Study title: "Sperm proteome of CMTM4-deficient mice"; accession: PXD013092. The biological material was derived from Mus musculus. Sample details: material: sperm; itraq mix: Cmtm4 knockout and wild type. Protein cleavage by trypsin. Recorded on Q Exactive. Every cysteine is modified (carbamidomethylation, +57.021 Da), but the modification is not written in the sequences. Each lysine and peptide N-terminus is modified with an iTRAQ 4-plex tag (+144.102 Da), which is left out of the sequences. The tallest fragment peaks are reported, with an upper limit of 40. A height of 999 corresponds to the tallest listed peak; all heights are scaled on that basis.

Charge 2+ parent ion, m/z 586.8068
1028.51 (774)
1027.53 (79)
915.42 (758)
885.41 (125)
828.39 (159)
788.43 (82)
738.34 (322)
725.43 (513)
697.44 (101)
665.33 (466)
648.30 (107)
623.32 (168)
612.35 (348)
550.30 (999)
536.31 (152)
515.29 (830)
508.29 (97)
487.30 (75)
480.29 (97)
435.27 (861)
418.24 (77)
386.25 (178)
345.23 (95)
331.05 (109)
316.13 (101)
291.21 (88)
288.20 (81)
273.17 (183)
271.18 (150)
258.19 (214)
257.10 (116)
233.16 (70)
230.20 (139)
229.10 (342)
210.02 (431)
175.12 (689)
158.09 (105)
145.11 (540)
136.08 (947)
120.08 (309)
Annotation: 175.12 -> y1 | 288.20 -> y2 | 435.27 -> y3 | 550.30 -> y4 | 665.33 -> y5 | 828.39 -> y6 | 915.42 -> y7 | 258.19 -> b1 | 345.23 -> b2 | 508.29 -> b3 | 623.32 -> b4 | 738.34 -> b5 | 885.41 -> b6 | 158.09 -> y1-NH3 | 271.18 -> y2-NH3 | 418.24 -> y3-NH3 | 648.30 -> y5-NH3 | 230.20 -> a1 | 480.29 -> a3 | 120.08 -> imm F | 136.08 -> imm Y | 145.11 -> whole tag
Match: ISYN[Deamidated]DFLR
Confidence in the match: 99%
Elemental formula: C51[13C]3H81N12[15N]O16 | Calculated mass: 1171.5995 Da | Error: -0.4 ppm | Protein match: EF-hand calcium-binding domain-containing protein 6 (Efcab6, Q6P1E8) | Residues: 1505-1512 | Organism: Mus musculus | Measured neutral mass: 1171.599 Da | Order not fixed by the main ion series: none